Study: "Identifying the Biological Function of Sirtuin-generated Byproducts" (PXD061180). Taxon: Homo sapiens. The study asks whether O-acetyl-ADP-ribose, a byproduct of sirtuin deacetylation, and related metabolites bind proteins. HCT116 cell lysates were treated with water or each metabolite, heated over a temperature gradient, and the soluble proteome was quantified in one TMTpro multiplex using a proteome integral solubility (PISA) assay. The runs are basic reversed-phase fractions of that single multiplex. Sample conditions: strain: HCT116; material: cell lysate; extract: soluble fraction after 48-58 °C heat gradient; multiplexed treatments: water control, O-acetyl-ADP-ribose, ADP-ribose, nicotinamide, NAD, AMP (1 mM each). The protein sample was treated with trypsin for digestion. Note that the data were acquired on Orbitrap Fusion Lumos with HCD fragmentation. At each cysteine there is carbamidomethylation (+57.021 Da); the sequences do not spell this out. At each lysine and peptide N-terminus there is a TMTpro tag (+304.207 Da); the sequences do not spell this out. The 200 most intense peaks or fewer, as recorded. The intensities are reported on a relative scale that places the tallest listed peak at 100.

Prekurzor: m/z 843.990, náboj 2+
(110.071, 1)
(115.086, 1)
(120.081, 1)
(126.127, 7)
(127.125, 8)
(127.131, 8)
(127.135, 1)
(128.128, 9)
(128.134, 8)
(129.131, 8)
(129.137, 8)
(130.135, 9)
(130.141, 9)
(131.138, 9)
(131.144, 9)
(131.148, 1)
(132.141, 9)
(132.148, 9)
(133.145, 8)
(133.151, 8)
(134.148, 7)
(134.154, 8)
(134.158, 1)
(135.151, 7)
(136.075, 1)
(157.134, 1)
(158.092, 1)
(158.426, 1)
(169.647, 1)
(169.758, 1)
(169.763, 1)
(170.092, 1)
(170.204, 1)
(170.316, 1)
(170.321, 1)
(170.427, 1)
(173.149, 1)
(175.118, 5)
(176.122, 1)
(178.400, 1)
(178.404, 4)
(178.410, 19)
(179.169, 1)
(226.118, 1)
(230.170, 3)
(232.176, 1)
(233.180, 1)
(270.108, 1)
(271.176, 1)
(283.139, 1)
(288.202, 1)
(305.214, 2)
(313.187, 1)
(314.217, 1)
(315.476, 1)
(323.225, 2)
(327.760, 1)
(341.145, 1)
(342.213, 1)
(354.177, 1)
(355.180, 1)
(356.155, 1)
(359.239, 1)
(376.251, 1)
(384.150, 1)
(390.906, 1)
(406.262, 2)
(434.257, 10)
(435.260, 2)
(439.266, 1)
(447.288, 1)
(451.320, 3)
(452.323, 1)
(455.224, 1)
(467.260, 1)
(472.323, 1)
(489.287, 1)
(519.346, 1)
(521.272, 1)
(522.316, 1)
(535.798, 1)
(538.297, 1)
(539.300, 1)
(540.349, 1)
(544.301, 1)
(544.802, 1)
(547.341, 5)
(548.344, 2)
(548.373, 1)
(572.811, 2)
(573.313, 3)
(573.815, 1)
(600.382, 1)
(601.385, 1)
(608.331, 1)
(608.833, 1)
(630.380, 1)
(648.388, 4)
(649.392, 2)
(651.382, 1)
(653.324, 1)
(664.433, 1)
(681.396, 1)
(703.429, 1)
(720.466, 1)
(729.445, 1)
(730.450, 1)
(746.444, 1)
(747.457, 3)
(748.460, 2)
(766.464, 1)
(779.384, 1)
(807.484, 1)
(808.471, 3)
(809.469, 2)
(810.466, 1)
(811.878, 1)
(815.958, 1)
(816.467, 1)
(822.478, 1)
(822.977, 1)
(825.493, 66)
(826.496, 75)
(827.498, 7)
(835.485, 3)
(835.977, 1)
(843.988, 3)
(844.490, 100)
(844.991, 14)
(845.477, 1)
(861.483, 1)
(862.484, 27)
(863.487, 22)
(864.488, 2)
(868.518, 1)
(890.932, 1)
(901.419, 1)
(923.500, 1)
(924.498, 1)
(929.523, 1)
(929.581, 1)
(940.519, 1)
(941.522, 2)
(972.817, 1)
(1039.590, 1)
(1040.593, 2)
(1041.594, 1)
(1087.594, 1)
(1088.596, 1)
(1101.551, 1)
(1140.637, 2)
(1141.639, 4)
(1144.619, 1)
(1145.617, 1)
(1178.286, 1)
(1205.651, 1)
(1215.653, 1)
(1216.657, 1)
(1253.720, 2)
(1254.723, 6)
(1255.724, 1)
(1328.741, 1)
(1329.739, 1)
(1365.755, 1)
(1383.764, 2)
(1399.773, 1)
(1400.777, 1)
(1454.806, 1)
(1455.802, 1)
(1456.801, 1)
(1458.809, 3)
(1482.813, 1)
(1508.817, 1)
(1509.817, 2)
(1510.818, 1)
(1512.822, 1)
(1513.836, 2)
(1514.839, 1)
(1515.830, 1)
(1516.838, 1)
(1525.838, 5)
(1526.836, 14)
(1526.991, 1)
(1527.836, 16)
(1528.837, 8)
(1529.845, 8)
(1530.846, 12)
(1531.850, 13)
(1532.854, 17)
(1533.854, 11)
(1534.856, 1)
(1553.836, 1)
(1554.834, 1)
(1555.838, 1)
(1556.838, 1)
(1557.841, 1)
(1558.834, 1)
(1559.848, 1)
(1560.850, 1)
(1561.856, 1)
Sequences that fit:
#1 ELTVDPQGALAIR (0.99)
PTMs: only the fixed ones; Elemental formula: C68[13C]7H128N18[15N]2O23; Theoretical neutral mass: 1685.9637 Da; Explained intensity: 45%; Cleavages seen: 11 of 12; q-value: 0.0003; Organism: Homo sapiens; Peptide ends: one end was not made by the enzyme; Residues the ladder does not order: P6-Q7
Interpreted peaks: tag reporter = 126.127 | tag reporter = 127.125 | tag reporter = 127.131 | tag reporter = 127.135 | tag reporter = 128.128 | tag reporter = 128.134 | tag reporter = 129.131 | tag reporter = 129.137 | tag reporter = 130.135 | tag reporter = 130.141 | tag reporter = 131.138 | tag reporter = 131.144 | tag reporter = 131.148 | tag reporter = 132.141 | tag reporter = 132.148 | tag reporter = 133.145 | tag reporter = 133.151 | tag reporter = 134.148 | tag reporter = 134.154 | tag reporter = 134.158 | tag reporter = 135.151 | y(1)-NH3 = 158.092 | y(1) = 175.118 | y(1) isotope = 176.122 | y(2)-NH3 = 271.176 | int(PQG) = 283.139 | y(2) = 288.202 | intact tag = 305.214 | int(GALA) = 313.187 | int(DPQ) = 341.145 | y(3)-NH3 = 342.213 | int(PQGA) = 354.177 | int(PQGA) isotope = 355.180 | y(3) = 359.239 | a(1) = 406.262 | b(1) = 434.257 | b(1) isotope = 435.260 | int(PQGAL) = 467.260 | y(4) = 472.323 | a(2) = 519.346 | int(PQGALA) = 538.297 | int(PQGALA) isotope = 539.300 | b(2) = 547.341 | b(2) isotope = 548.344 | y(6) = 600.382 | y(6) isotope = 601.385 | b(3)-H2O = 630.380 | b(3) = 648.388 | b(3) isotope = 649.392 | b(4)-H2O = 729.445 | b(4)-H2O isotope = 730.450 | b(4) = 747.457 | b(4) isotope = 748.460 | y(8)-NH3 = 808.471 | y(8)-NH3 isotope = 809.469 | y(8)-NH3 2nd isotope = 810.466 | y(8) = 825.493 | parent++ = 843.988 | b(5) = 862.484 | b(5) isotope = 863.487 | b(5) 2nd isotope = 864.488 | y(9)-NH3 = 923.500 | y(9) = 940.519 | b(6)-H2O = 941.522 | y(10) = 1039.590 | b(7) = 1087.594 | y(11) = 1140.637 | b(8) = 1144.619 | b(9) = 1215.653 | b(9) isotope = 1216.657 | y(12) = 1253.720 | b(10) = 1328.741 | b(10) isotope = 1329.739 | b(11) = 1399.773